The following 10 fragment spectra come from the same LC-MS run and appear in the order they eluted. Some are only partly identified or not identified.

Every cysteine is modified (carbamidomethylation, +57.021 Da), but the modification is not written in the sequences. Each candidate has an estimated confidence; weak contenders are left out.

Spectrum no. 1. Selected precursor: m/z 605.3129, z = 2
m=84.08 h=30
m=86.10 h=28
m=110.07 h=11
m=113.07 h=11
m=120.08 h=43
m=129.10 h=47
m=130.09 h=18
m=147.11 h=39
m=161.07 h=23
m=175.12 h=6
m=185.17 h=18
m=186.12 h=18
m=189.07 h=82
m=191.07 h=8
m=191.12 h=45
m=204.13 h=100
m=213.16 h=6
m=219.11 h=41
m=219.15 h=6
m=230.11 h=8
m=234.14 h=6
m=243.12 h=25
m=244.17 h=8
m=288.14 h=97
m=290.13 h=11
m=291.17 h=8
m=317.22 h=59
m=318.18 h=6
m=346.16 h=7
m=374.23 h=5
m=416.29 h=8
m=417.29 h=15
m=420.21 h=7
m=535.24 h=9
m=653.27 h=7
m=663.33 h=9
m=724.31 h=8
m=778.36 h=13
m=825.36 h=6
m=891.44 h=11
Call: AFVIDKDESGK isolated at M+1
P(correct): 0.99
Next best: none found
Modifications: none
Molecular formula: C53H85N13O19
Cleavages seen: 9 of 10
Peak labels:
ion	m/z
y1+	147.11
y2+	204.13
y3+	291.17
y4+	420.21
y5+	535.24
y6+	663.33
y7+	778.36
y8+	891.44
b2+	219.11
b3+	318.18
y1-H2O+	129.10
y1-NH3+	130.09
y2-H2O+	186.12
a2+	191.12
int. VI-CO	185.17
int. VI	213.16
imm(K-NH3)	84.08
imm(L/I)	86.10
imm(F)	120.08

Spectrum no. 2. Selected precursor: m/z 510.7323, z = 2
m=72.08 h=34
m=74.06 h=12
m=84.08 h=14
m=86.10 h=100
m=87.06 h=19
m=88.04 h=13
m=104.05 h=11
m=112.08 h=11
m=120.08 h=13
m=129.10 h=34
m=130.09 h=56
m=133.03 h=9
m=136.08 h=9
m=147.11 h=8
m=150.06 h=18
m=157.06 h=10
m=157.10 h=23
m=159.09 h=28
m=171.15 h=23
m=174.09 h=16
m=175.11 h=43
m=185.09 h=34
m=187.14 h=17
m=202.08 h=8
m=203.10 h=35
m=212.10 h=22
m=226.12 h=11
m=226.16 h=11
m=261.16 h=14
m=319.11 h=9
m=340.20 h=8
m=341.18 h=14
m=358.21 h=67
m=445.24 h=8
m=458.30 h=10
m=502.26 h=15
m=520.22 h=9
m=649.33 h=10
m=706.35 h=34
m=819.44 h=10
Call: NSGNKPSWM
P(correct): 0.60
Next best: anything else (prob. 0.40)
Peak labels:
ion	m/z
y1+	150.06
y4+	520.22
b2+	202.08
a1+	87.06
a2+	174.09
imm(K-NH3)	84.08
imm(M)	104.05
imm(W)	159.09

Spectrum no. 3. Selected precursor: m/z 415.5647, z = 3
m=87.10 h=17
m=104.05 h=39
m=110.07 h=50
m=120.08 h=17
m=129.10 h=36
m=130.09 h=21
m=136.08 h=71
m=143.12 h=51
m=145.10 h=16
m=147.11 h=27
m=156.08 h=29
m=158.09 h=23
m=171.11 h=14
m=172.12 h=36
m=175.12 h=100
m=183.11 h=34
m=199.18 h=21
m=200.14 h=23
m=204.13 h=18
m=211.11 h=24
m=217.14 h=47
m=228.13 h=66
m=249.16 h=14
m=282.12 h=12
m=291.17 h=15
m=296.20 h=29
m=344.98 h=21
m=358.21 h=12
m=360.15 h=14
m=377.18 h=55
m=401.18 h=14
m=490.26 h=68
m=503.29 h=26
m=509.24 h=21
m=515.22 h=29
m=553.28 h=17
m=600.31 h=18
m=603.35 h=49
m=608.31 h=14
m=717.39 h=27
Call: REDNLIGISAR isolated at M+1
P(correct): 0.70
Next best: anything else (prob. 0.30)
Peak labels:
ion	m/z
y1+	175.12
y5+	503.29
b3+	401.18
b4+	515.22
y1-NH3+	158.09

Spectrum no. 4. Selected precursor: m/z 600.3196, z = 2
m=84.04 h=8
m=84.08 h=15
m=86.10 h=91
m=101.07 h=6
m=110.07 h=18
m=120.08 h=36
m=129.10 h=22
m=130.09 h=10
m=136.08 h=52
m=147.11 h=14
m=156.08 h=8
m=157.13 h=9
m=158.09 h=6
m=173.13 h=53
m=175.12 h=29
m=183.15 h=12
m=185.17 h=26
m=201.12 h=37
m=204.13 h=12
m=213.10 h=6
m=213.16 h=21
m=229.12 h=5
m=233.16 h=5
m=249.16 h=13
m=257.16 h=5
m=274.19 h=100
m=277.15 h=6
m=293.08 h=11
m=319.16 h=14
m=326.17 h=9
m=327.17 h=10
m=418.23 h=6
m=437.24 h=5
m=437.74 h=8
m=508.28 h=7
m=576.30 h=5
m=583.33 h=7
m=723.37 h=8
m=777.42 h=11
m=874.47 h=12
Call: SIYLFGTVN(deam)GK
P(correct): 0.99
Next best: none found
Modifications: deamidation on N9
Molecular formula: C56H86N12O17
Cleavages seen: 7 of 10
Peak labels:
ion	m/z
y1+	147.11
y2+	204.13
y3+	319.16
y4+	418.23
y6+	576.30
y7+	723.37
b2+	201.12
y1-H2O+	129.10
y1-NH3+	130.09
a2+	173.13
int. IY-CO	249.16
int. IY	277.15
imm(K-NH3)	84.08
imm(L/I)	86.10
imm(F)	120.08
imm(Y)	136.08

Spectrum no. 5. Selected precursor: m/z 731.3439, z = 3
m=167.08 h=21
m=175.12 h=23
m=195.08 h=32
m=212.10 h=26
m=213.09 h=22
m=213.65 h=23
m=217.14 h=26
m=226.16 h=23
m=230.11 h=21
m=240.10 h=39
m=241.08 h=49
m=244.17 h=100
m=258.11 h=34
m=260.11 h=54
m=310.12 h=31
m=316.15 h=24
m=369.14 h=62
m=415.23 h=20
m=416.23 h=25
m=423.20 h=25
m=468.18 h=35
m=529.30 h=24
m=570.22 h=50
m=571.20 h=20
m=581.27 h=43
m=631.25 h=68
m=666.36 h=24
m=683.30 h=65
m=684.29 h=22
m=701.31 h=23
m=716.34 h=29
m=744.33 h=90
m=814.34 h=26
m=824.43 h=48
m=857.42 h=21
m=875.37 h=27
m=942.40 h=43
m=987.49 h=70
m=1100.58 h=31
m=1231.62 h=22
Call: QEQSDLMQMIYGTHGDIPK isolated at M+1
P(correct): 0.99
Next best: none found
Modifications: none
Molecular formula: C93H147N25O32S2
Cleavages seen: 9 of 18
Peak labels:
ion	m/z
y2+	244.17
y5+	529.30
y6+	666.36
y8+	824.43
y9+	987.49
y10+	1100.58
y11+	1231.62
b2+	258.11
b6+	701.31
y2-H2O+	226.16
b2-H2O+	240.10
b2-NH3+	241.08
b3-NH3+	369.14
b5-H2O+	570.22
b5-NH3+	571.20
b6-H2O+	683.30
b6-NH3+	684.29
b7-H2O+	814.34
b8-H2O+	942.40
a2+	230.11
int. MQ	260.11
int. HGD	310.12
int. SDL	316.15
int. HGDI	423.20

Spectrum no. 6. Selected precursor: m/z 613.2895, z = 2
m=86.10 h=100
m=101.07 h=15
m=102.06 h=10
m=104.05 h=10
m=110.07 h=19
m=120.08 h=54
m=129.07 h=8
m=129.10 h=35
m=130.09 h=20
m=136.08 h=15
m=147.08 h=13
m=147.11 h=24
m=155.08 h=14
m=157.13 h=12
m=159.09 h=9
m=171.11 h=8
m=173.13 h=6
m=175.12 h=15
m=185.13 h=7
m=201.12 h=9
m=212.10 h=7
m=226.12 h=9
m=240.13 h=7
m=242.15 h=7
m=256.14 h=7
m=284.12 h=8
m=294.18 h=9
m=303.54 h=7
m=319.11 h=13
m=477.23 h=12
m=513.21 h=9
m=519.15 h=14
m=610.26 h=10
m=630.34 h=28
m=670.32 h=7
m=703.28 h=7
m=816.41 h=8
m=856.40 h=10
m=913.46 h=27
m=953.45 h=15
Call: SSPPWNDFFK isolated at M+1
P(correct): 0.99
Next best: none found
Modifications: none
Molecular formula: C59H77N13O16
Cleavages seen: 5 of 9
Peak labels:
ion	m/z
y1+	147.11
y2+	294.18
y5+	670.32
y6+	856.40
y7+	953.45
y7++	477.23
y1-H2O+	129.10
y1-NH3+	130.09
a2+	147.08
int. PWND	513.21
int. PPWND	610.26
imm(F)	120.08
imm(W)	159.09

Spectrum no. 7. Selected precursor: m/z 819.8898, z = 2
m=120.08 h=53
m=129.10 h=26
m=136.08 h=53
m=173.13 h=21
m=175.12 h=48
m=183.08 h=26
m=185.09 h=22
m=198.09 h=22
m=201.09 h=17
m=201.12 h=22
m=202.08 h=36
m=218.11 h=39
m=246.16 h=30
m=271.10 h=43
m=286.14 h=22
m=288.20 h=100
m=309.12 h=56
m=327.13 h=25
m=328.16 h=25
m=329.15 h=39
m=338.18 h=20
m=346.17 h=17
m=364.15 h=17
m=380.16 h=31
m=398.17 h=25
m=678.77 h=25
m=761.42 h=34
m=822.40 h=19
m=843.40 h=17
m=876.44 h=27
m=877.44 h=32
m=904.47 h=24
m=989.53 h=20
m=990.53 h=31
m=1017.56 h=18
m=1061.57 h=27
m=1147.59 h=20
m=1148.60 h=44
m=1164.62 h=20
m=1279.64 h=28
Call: SNSAMSAIDSALSDIR isolated at M+1
P(correct): 0.90
Next best: none found
Modifications: none
Molecular formula: C65H112N20O27S
Cleavages seen: 7 of 15
Peak labels:
ion	m/z
y1+	175.12
y2+	288.20
y7+	761.42
y8+	876.44
y9+	989.53
y11+	1147.59
b2+	202.08
b3-H2O+	271.10
y8+ M+1	877.44
y9+ M+1	990.53
y11+ M+1	1148.60

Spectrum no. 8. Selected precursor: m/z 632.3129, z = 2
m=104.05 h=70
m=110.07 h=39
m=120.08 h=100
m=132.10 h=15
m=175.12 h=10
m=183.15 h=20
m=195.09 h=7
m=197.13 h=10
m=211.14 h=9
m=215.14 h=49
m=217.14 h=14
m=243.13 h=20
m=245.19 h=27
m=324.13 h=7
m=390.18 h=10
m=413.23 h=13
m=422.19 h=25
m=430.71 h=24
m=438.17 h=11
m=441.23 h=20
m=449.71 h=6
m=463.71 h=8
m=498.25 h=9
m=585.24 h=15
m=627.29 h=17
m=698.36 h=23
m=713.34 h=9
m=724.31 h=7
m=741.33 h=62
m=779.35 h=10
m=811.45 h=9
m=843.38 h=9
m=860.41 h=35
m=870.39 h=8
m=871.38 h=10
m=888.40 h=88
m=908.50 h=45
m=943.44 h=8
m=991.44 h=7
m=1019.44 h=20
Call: FGVHGENFMIL
P(correct): 0.99
Next best: none found
Modifications: none
Molecular formula: C59H86N14O15S
Cleavages seen: 7 of 10
From protein: Small ribosomal subunit protein uS4 (rpsD, P66562)
Species: Staphylococcus aureus
Peak labels:
ion	m/z
y1+	132.10
y2+	245.19
b4+	441.23
b5+	498.25
b6+	627.29
b7+	741.33
b8+	888.40
b9+	1019.44
b7-NH3+	724.31
b8-H2O+	870.39
b8-NH3+	871.38
a4+	413.23
a7+	713.34
a8+	860.41
a9+	991.44
int. HG	195.09
int. HGE	324.13
int. HGEN	438.17
imm(M)	104.05
imm(H)	110.07
imm(F)	120.08

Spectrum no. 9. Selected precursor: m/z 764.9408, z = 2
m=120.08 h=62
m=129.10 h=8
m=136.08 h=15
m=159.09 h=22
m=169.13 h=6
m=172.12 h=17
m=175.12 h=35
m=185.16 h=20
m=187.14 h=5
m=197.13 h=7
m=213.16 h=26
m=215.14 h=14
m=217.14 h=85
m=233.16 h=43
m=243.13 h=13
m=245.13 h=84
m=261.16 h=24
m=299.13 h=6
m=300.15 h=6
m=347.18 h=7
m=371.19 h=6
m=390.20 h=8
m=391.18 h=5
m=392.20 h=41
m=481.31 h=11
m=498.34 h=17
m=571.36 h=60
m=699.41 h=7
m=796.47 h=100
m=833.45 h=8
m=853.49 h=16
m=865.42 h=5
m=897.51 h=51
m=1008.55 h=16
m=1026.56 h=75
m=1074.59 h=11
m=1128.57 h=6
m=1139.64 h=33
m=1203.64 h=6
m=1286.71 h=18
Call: IVIEGAIFDPVSIR
P(correct): 0.85
Next best: anything else (prob. 0.15)
Modifications: none
Molecular formula: C71H117N17O20
Cleavages seen: 6 of 13
Peak labels:
ion	m/z
y1+	175.12
y5+	571.36
y7+	833.45
y10+	1074.59
y11+	1203.64
b2+	213.16
a2+	185.16
int. IEG	300.15
int. IEGA	371.19
imm(F)	120.08

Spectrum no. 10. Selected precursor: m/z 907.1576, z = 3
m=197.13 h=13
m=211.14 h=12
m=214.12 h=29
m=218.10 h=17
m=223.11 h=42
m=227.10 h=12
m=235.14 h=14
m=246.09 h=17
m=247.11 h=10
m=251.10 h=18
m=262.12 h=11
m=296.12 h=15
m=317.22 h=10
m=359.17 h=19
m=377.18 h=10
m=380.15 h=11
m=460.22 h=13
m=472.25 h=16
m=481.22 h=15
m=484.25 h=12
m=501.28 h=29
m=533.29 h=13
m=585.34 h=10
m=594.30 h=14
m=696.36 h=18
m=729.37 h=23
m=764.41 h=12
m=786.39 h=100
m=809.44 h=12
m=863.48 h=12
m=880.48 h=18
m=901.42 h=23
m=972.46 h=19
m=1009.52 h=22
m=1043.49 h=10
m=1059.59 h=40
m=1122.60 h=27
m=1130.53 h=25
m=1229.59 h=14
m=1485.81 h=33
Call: NVYTAPIFNLTPESIPVVAVLHSTH
P(correct): 0.90
Next best: none found
Modifications: none
Molecular formula: C126H195N31O36
Cleavages seen: 8 of 24
Peak labels:
ion	m/z
y4+	481.22
y5+	594.30
y7+	764.41
y8+	863.48
y10+	1059.59
y14+	1485.81
b2+	214.12
b3+	377.18
b3-H2O+	359.17
b4-H2O+	460.22
int. PIFN	472.25
int. PIFNL	585.34

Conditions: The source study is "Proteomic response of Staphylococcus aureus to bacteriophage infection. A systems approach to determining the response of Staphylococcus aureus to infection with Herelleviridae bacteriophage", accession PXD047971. The sample under study is from Staphylococcus aureus. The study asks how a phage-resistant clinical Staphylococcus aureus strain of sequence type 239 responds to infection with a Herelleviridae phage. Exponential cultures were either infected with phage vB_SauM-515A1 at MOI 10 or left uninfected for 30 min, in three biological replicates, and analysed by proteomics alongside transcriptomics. Recorded for this sample: strain: SA191REV (sequence type 239); material: cells; medium: LB. Digestion protease: trypsin. The spectra were recorded on Q Exactive HF.